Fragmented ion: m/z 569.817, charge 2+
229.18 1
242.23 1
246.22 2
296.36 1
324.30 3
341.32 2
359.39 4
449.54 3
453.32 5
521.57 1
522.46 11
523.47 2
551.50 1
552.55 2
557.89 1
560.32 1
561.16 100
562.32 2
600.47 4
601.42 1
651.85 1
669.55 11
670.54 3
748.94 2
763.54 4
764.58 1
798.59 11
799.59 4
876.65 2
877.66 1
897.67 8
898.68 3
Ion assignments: 561.16 = parent-18^2, 522.46 = y4, 798.59 = y6, 669.55 = y5, 897.67 = y7, 453.32 = b4-17, 799.59 = y6 iso1, 600.47 = b5-17, 763.54 = b6-17, 359.39 = y3, 670.54 = y5 iso1, 898.68 = y7 iso1, 324.30 = b3-17, 449.54 = y7^2, 876.65 = b7-17, 246.22 = y2, 523.47 = y4 iso1, 601.42 = b5-17 iso1, 764.58 = b6-17 iso1, 877.66 = b7-17 iso1
Putative IDs:
1. QLVEFYIAR: 0.99
Elemental formula: C54H83N13O14; Calculated monoisotopic mass: 1137.6182 Da; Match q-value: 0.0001; Neutral mass: 1137.619 Da

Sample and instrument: The sample was prepared from Selaginella moellendorffii. The sample: run type: fraction series; material: green tissue; extract: native protein extract, size exclusion chromatography; fraction: SEC fraction 26. The proteins had been digested by trypsin. The instrument in this experiment was Orbitrap Fusion Lumos. Fragment tolerance: 0.5 m/z.